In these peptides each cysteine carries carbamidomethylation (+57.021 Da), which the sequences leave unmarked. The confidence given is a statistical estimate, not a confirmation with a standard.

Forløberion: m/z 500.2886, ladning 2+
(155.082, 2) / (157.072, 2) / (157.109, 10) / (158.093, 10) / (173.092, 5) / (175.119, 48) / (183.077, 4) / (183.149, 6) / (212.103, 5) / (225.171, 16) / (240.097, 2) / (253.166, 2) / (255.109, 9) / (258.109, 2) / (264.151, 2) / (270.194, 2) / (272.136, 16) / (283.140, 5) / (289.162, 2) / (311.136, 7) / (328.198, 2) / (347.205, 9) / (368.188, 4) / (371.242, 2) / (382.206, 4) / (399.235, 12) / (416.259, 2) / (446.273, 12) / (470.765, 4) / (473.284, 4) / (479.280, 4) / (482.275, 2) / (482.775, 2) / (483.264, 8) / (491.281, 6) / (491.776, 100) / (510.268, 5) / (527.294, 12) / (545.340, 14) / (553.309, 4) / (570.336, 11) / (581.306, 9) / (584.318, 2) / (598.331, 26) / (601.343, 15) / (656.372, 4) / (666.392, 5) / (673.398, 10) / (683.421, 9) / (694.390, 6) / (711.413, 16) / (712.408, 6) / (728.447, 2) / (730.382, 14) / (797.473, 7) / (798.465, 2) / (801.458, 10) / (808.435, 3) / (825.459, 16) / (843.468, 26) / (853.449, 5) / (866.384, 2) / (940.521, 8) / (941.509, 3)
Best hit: RLEQALNR
Conf.: 0.99
Theoretical neutral mass: 998.5621 Da; Precursor mass error: +0.5 ppm; Species: Ruegeria pomeroyi; Measured neutral mass: 998.563 Da; Stretches of unproven order: none
Fragment annotation:
  491.776 p-NH3²⁺
  175.119 y1
  843.468 y7
  598.331 b5
  825.459 b7
  711.413 b6
  272.136 y2-NH3
  601.343 y5
  730.382 y6
  527.294 b4
  399.235 b3
  570.336 a5
  157.109 y1-H2O
  158.093 y1-NH3
  683.421 a6
  347.205 b6-H2O²⁺
  581.306 b5-NH3
  491.281 p-H2O²⁺
  694.390 b6-NH3
  510.268 b4-NH3
  382.206 b3-NH3
  473.284 y4
  808.435 b7-NH3
  253.166 b2-NH3
  584.318 y5-NH3
  289.162 y2
  371.242 a3
  264.151 b4²⁺
  240.097 internal-EQ-H2O
  270.194 b2
  258.109 internal-EQ

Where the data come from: Species listed for the study: Alteromonas macleodii and Ruegeria pomeroyi DSS-3. Conditions of this sample: strain: DSS-3; material: cells; medium: acetate. Peptides were generated by digestion with trypsin. Acquired on Orbitrap Fusion.